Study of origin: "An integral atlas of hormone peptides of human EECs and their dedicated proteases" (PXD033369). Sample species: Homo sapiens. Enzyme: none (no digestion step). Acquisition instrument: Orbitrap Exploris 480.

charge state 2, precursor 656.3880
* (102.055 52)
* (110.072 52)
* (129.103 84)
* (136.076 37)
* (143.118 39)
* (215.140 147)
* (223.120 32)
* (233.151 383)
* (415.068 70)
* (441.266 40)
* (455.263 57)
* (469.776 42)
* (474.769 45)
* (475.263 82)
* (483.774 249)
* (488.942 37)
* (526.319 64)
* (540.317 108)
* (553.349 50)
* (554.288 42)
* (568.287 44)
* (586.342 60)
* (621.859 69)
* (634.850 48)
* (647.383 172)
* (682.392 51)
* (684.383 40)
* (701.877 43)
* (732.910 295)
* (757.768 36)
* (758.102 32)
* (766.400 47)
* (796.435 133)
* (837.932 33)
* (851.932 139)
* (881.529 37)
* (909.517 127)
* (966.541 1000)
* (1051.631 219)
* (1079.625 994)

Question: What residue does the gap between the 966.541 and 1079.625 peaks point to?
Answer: The gap amounts to 113.084; the matching residue is leucine or isoleucine (L/I) at residue mass 113.084.

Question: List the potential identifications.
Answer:
* SPRIVENLGILT (99%)

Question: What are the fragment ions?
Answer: y2 +LT = 233.151, b5 = 553.349, b6 +E = 682.392, b7 +N = 796.435, b8 +L = 909.517, b8++ = 455.263, b9 +G = 966.541, b9++ = 483.774, b10 +I = 1079.625, b10++ = 540.317, y1-H2O = 102.055, y2-H2O = 215.140, b9-H2O++ = 474.769, b9-NH3++ = 475.263, a8 = 881.529, a10 = 1051.631, prec-H2O++ = 647.383